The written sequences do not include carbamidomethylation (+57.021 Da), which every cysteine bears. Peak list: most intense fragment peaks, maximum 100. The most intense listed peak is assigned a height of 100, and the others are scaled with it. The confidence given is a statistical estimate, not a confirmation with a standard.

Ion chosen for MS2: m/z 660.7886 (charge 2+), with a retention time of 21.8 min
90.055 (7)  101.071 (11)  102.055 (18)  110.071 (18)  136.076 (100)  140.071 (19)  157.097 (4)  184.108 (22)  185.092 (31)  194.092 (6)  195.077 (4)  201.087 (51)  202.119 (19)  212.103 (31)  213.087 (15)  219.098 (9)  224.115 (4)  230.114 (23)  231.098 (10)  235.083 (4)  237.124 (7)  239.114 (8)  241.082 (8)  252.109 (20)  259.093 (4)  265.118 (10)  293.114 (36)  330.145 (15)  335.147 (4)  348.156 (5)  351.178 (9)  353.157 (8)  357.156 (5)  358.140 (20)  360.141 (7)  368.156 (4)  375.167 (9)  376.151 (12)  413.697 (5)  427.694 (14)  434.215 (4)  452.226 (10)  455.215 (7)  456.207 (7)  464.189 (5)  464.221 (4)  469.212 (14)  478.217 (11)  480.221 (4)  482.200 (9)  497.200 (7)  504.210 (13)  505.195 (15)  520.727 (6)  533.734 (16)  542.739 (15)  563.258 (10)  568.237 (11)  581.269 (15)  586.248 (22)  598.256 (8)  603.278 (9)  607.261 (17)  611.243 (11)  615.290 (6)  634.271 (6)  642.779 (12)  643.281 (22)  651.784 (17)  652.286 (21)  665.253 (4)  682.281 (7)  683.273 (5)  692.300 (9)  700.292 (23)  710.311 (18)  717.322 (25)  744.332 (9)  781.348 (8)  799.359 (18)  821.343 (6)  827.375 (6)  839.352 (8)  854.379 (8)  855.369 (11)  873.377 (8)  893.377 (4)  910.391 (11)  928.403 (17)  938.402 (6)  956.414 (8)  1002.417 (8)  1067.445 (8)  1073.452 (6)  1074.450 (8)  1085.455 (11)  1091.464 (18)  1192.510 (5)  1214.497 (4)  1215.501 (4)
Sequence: QTYEVNHTEEA
Assignment confidence: 99%
Mods: none
Chemical formula: C55H81N15O23
Calculated mass: 1319.5630 Da
Precursor mass error: -0.2 ppm
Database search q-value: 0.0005
Termini: one end was not made by the enzyme
Order taken from the database: H7-E9
Explained peaks: {"y(1)": 90.06, "a(1)": 101.07, "imm(E)": 102.06, "imm(H)": 110.07, "imm(Y)": 136.08, "y(2)-H2O": 201.09, "a(2)": 202.12, "b(2)-H2O": 212.10, "b(2)-NH3": 213.09, "y(2)": 219.10, "internal NH-CO": 224.12, "b(2)": 230.11, "internal TE": 231.10, "internal TY-CO": 237.12, "internal HT": 239.11, "internal EE-H2O": 241.08, "internal NH": 252.11, "internal EE": 259.09, "internal TY": 265.12, "internal YE": 293.11, "internal NHT-H2O": 335.15, "internal VNH": 351.18, "internal NHT": 353.16, "internal TEE": 360.14, "internal HTE": 368.16, "b(3)-H2O": 375.17, "b(3)-NH3": 376.15, "b(7)-H2O²⁺": 427.69, "internal VNHT": 452.23, "b(8)-H2O²⁺": 478.22, "internal EVNH": 480.22, "internal NHTE": 482.20, "internal HTEE": 497.20, "b(4)-H2O": 504.21, "b(4)-NH3": 505.20, "b(9)-H2O²⁺": 542.74, "y(5)-H2O": 568.24, "y(5)": 586.25, "b(5)-H2O": 603.28, "b(10)-H2O²⁺": 607.26, "p-H2O²⁺": 651.78, "p-H2O²⁺ M+1": 652.29, "y(6)-H2O": 682.28, "y(6)": 700.29, "b(6)-H2O": 717.32, "y(7)-H2O": 781.35, "y(7)": 799.36, "b(7)-H2O": 854.38, "b(7)-NH3": 855.37, "y(8)-H2O": 910.39, "y(8)": 928.40, "b(8)-NH3": 956.41, "y(9)-H2O": 1073.45, "y(9)-H2O M+1": 1074.45, "b(9)-NH3": 1085.46, "y(9)": 1091.46, "y(10)": 1192.51, "b(10)-NH3": 1214.50, "b(10)-NH3 M+1": 1215.50}

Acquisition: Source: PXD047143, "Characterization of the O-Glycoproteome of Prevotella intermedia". The sample was taken from Prevotella intermedia ATCC 25611 = DSM 20706. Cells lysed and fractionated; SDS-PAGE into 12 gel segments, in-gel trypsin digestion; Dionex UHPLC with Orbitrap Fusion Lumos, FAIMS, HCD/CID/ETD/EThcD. Experimental condition: strain: ATCC 25611. Protein cleavage by trypsin. For these measurements the instrument was Orbitrap Fusion Lumos.